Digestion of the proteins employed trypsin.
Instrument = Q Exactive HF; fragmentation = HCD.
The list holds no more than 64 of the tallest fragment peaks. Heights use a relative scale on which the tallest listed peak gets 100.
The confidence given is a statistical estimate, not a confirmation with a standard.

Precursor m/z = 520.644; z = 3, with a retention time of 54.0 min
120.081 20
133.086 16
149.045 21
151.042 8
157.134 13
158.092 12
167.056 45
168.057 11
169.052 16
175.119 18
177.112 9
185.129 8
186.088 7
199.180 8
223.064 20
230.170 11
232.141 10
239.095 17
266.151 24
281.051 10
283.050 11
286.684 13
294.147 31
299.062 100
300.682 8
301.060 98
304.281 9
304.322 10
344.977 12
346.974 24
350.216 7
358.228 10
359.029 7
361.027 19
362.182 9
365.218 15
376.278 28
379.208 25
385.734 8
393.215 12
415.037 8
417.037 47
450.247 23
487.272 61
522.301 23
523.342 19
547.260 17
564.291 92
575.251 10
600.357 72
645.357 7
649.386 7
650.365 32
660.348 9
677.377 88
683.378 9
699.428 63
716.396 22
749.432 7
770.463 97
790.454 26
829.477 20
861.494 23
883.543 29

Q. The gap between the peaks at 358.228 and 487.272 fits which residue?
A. The gap equals 129.044 and corresponds to glutamate (E), which has a residue mass of 129.043.

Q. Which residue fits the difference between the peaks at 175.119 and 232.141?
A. The spacing of 57.022 matches glycine (G), whose residue mass is 57.021.

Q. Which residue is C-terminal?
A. Residue: arginine (R).

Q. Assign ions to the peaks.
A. y(1) 175.119; y(2) 232.141; y(3) 379.208; y(4) 450.247; y(5) 564.291; y(6) 677.377; y(7) 790.454; y(8) 861.494; b(1) 358.228; b(2) 487.272; b(3) 600.357; b(4) 699.428; b(5) 770.463; b(6) 883.543; y(1)-NH3 158.092; y(3)-NH3 362.182; y(5)-NH3 547.260; y(6)-NH3 660.348; int AL-CO 157.134; int AL 185.129; int NA 186.088; imm. F 120.081; tag ion 230.170

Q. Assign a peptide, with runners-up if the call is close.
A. [TMT6plex]-QEIVALLNAFGR
Match probability: 0.99

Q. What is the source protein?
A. Endoplasmic reticulum oxidoreductase 1 beta (Ero1b, A0ABK0LSA5), residues 437 to 448.

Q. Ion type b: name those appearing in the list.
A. b1, b2, b3, b4, b5 and b6.

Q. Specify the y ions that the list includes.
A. y1, y2, y3, y4, y5, y6, y7 and y8.